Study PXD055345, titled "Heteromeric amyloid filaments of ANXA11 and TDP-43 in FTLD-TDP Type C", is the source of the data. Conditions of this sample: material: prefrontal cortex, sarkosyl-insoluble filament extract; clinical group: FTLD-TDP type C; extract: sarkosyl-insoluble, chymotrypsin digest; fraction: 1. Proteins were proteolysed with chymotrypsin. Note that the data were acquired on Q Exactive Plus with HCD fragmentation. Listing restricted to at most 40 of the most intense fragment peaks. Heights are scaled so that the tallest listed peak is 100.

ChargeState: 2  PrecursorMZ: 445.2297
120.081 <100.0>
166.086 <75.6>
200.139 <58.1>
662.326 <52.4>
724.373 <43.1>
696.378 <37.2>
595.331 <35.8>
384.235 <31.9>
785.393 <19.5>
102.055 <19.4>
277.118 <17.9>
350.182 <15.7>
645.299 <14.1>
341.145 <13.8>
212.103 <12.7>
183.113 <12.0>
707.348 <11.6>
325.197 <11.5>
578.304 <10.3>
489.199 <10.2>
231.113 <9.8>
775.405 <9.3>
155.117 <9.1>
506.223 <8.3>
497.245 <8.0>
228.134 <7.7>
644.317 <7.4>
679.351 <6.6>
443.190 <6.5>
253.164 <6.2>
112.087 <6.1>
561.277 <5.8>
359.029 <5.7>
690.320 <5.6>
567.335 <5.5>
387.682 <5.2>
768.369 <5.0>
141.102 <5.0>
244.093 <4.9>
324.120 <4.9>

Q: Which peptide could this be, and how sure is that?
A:
  NLRPNEF (prob. 0.99)

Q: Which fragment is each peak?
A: F immonium (120.08), y1 (166.09), a2 (200.14), y5 (662.33), b6 (724.37), a6 (696.38), b5 (595.33), b3 (384.24), E immonium (102.06), y2-H2O (277.12), y5-NH3 (645.30), internal PNE (341.15), internal PN (212.10), b6-NH3 (707.35), b5-NH3 (578.30), y4-NH3 (489.20), y6 (775.41), y4 (506.22), internal RPNE (497.25), b2 (228.13), y5-H2O (644.32), R-NH3 immonium (112.09), a5 (567.34), internal NE (244.09)

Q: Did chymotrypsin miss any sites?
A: The peptide has 1, after L2.